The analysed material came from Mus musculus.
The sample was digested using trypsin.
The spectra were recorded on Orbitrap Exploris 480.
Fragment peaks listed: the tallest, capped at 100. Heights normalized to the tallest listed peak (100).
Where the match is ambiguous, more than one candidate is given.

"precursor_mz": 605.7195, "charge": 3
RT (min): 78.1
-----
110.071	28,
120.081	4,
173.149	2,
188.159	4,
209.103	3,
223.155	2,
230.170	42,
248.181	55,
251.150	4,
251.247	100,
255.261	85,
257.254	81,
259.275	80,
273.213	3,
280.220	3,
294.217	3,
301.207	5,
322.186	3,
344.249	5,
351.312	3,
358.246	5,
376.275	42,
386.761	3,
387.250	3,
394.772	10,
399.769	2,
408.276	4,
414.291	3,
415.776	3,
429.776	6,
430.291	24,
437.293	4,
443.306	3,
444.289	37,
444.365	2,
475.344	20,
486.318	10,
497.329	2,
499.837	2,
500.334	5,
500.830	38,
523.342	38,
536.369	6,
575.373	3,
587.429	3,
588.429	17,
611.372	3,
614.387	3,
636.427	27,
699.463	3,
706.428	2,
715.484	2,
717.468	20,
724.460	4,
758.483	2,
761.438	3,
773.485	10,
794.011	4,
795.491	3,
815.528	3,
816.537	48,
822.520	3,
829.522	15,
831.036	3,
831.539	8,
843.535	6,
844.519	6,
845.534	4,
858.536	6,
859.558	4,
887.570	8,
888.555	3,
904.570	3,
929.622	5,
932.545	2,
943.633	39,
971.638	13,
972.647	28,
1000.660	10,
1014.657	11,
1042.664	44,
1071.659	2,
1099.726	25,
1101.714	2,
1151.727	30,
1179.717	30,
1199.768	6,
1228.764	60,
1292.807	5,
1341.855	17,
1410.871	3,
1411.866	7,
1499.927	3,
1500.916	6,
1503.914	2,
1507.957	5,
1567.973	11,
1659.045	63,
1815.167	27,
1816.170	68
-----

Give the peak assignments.
y1 at 376.275 | y2 at 523.342 | y3 at 636.427 | y4 at 773.485 | y4(2+) at 387.250 | y6(2+) at 500.334 | b7 at 1042.664 | b8 at 1179.717 | b9 at 1292.807 | a8 at 1151.727 | imm. H at 110.071 | imm. F at 120.081 | tag ion at 230.170

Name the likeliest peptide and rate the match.
- [TMT6plex]-LTCRILLHLFK[TMT6plex] [high]

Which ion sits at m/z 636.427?
It is y3 at m/z 636.427: the last 3 residues (LFK), charge 1+.

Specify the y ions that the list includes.
y1, y2, y3, y4 and y6.

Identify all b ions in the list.
b7, b8 and b9.

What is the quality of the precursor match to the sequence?
From the calculated m/z, 605.7196, an error of -0.2 ppm follows.